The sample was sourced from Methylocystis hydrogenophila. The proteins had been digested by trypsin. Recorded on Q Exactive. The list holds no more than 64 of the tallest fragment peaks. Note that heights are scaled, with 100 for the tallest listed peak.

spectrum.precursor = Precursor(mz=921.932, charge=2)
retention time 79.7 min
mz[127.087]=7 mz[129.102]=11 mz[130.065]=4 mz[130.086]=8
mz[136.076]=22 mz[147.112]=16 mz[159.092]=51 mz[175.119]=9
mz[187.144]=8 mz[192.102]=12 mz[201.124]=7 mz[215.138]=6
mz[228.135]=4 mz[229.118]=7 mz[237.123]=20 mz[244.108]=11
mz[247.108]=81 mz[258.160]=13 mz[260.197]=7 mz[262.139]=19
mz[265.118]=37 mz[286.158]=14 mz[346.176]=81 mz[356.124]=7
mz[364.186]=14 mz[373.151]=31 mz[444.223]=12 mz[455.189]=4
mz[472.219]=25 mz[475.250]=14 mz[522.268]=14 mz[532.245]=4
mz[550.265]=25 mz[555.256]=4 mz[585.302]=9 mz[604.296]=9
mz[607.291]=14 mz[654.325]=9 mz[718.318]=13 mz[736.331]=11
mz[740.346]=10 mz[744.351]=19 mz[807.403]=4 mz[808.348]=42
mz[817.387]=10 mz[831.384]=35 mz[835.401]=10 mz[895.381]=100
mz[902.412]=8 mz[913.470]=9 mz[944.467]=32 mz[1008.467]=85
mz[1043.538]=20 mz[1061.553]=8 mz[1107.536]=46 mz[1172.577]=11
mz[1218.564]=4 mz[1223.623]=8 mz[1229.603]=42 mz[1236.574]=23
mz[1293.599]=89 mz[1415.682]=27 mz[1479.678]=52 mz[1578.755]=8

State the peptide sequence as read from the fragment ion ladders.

Given a precursor m/z of 921.932 and a charge of 2+, the neutral mass equals 1841.849 Da.

y ladder, read from the C-terminal end, beginning with water plus a proton (19.018):
y1 147.112: +128.094 = K
y2 262.139: +115.027 = D
y4 475.250: +213.111 = a gap that could be G + R, or N + V
y5 604.296: +129.046 = E
y7 808.348: +204.052 = a gap that could be G + M(+15.99)
y8 895.381: +87.033 = S
y9 1008.467: +113.086 = L/I
y10 1107.536: +99.069 = V
y11 1236.574: +129.038 = E
y12 1293.599: +57.025 = G
y13 1479.678: +186.079 = W
y14 1578.755: +99.077 = V
What remains between the final y ion and the whole peptide (MH+)? 264.10 = a gap that could be T + Y

We read the b series from the N-terminus, starting from a proton (1.007):
b2 265.118: +264.111 = a gap that could be T + Y
b3 364.186: +99.068 = V
b4 550.265: +186.079 = W
b5 607.291: +57.026 = G
b6 736.331: +129.040 = E
b7 835.401: +99.070 = V

Reading, N- to C-terminus: <gap 264.111>VWGEVLS<gap 204.052>E<gap 213.111>DK (unresolved stretches are given as masses). Leu and Ile weigh the same, so both are written L.

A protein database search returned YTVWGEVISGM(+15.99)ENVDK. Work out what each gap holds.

YT accounts for the 264.111 gap (calc. 264.111).
GM(+15.99) accounts for the 204.052 gap (calc. 204.057).
NV accounts for the 213.111 gap (calc. 213.111).
Its calculated mass is 1841.851 Da, and the precursor gives 1841.849.

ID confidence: very high
Annotated peaks:
y1-H2O 129.102
y1-NH3 130.086
immonium Y 136.076
y1 147.112
immonium W 159.092
int(TV) 201.124
int(EV) 229.118
a2 237.123
int(WG) 244.108
b2-H2O 247.108
int(VW-CO) 258.160
y2 262.139
b2 265.118
int(VW) 286.158
b3-H2O 346.176
b3 364.186
int(WGE) 373.151
int(TVWG) 444.223
int(VWGE) 472.219
y4 475.250
a4 522.268
b4 550.265
y5 604.296
b5 607.291
b6-H2O 718.318
b6 736.331
y13++ 740.346
y7-CH4SO 744.351
a7 807.403
y7 808.348
b7-H2O 817.387
y8-CH4SO 831.384
b7 835.401
y8 895.381
y9-CH4SO 944.467
y9 1008.467
y10-CH4SO 1043.538
y10 1107.536
y11-CH4SO 1172.577
y11-H2O 1218.564
y12-CH4SO 1229.603
y11 1236.574
y12 1293.599
y13-CH4SO 1415.682
y13 1479.678
y14 1578.755